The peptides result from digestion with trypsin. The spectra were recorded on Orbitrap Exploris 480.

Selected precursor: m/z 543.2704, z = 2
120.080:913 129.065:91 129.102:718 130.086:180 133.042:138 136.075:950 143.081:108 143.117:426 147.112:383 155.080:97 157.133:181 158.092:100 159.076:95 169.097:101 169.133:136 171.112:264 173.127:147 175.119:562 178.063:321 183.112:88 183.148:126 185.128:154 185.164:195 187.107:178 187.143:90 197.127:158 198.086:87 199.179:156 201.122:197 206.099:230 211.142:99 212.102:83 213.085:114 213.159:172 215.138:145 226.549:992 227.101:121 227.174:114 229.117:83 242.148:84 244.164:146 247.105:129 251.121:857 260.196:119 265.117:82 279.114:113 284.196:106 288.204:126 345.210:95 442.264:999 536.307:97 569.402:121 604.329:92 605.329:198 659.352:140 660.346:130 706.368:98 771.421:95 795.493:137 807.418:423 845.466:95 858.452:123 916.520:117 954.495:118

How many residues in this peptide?
9 residues long.

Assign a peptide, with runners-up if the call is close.
* MFTTYPPTK - 0.99

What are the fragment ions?
immonium F = 120.080, y1-18 = 129.102, y1-17 = 130.086, immonium Y = 136.075, y1 = 147.112, a2 = 251.121, b2 = 279.114, y3 = 345.210, y4 = 442.264, y5 = 605.329, y6 = 706.368, y7 = 807.418, y8 = 954.495